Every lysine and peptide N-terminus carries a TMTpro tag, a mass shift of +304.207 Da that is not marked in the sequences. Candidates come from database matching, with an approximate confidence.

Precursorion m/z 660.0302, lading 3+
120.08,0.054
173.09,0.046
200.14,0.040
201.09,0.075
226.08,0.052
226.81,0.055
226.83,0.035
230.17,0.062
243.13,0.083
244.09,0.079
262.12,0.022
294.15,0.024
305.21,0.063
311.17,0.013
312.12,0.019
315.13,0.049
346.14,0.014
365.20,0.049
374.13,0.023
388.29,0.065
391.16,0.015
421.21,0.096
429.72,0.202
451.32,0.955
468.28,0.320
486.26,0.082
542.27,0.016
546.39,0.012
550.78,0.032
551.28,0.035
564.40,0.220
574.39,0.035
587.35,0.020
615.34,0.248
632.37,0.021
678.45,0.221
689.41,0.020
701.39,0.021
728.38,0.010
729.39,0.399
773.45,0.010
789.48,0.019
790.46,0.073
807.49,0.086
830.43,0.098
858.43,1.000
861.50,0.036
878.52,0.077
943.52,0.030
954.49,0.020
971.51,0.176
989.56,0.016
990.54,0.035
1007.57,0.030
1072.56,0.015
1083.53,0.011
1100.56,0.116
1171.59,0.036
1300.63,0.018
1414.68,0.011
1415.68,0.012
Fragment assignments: 451.32 is y1 +K, 564.40 is y2 +I, 678.45 is y3 +N, 807.49 is y4 +E, 878.52 is y5 +A, 1007.57 is y6 +E, 468.28 is b1 +Y, 615.34 is b2 +F, 729.39 is b3 +N, 858.43 is b4 +E, 971.51 is b5 +L, 1100.56 is b6 +E, 1171.59 is b7 +A, 1300.63 is b8 +E, 1414.68 is b9 +N, 546.39 is y2-H2O, 789.48 is y4-H2O, 790.46 is y4-NH3, 861.50 is y5-NH3, 989.56 is y6-H2O, 990.54 is y6-NH3, 954.49 is b5-NH3, 1083.53 is b6-NH3, 587.35 is a2, 701.39 is a3, 830.43 is a4, 943.52 is a5, 1072.56 is a6, 173.09 is int(EA-CO), 201.09 is int(EA), 226.08 is int(NE-H2O), 243.13 is int(EL), 244.09 is int(NE), 262.12 is int(FN), 315.13 is int(AEN), 391.16 is int(FNE), 120.08 is imm. F, 305.21 is cleaved tag, 1415.68 is b9 isotope
Interpretation: YFNELEAENIK (prob. 99%)
Modifications: only the fixed ones
Precursor error: -0.8 ppm
Bond coverage: 10 of 10
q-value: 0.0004
Order taken from the database: none

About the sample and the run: Proteolysis: trypsin. Analysis was carried out on Orbitrap Fusion Lumos.